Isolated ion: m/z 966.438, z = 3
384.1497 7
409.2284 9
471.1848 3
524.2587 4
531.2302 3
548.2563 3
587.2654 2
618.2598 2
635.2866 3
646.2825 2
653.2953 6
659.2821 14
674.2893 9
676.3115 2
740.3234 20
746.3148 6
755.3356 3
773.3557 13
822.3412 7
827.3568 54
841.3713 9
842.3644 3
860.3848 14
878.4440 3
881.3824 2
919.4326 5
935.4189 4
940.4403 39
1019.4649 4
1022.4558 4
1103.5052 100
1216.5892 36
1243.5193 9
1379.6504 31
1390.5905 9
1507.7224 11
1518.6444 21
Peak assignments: y5 653.30, y6 +S 740.32, y7 +S 827.36, y8 +L 940.44, y9 +Y 1103.51, y10 +I 1216.59, y11 +Y 1379.65, y12 +Q 1507.72, y17^2 1019.46, b6 674.29, b7 +V 773.36, b8 +S 860.38, b12 1243.52, b13 +F 1390.59, b14 +Q 1518.64, y5-18 635.29, b7-18 755.34, b8-18 842.36, a6 646.28, int. PGND 384.15, int. PGNDFQ 659.28
Best match: VGWSDEVSPGNDFQYIYLSSEDYAR
ID confidence: 0.99
Mods: none
Matched intensity: 86%
Cleavages seen: 12 of 24
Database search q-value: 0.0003
Protein's organism: Arabidopsis thaliana

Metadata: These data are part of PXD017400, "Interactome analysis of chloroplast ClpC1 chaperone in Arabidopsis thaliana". Taxonomy: Arabidopsis thaliana. Sample conditions: material: rosette leaf, StrepTactin affinity eluate. Digest: trypsin. The instrument was Q Exactive.